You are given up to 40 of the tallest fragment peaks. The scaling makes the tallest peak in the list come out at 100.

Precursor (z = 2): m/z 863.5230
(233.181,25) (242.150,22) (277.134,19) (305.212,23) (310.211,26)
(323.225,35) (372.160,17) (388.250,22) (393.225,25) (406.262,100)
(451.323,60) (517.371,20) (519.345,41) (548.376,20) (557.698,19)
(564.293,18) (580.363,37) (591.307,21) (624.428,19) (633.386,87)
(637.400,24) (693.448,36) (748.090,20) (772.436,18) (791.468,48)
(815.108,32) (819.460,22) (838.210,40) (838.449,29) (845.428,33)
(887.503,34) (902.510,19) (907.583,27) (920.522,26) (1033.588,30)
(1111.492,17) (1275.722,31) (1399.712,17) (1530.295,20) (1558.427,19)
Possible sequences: {"(tmtpro)-TINWTLLEK(tmtpro)": "99%"}
PTMs: a TMTpro tag on the N-terminus and a TMTpro tag on K9
Elemental formula: C68[13C]14H134N14[15N]4O21
Calculated monoisotopic mass: 1725.0322 Da
Mass error: -0.4 ppm
Share of listed intensity explained: 49%
Bond coverage: 8 of 8
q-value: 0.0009
Order not fixed by the main ion series: none
Annotated peaks:
m/z 305.21: tag ion
m/z 406.26: b1+
m/z 451.32: y1+
m/z 519.35: b2+
m/z 580.36: y2+
m/z 633.39: b3+
m/z 693.45: y3+
m/z 791.47: a4+
m/z 819.46: b4+
m/z 902.51: b5-H2O+
m/z 907.58: y5+
m/z 920.52: b5+
m/z 1033.59: b6+
m/z 1275.72: b8+

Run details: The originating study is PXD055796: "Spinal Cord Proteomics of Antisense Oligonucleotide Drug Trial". The sample analysed here came from Homo sapiens. The sample: run type: fraction series; material: spinal cord tissue; extract: high-pH reversed-phase peptide fraction; fraction: 25. Digestion: trypsin. Instrument: Orbitrap Astral, HCD.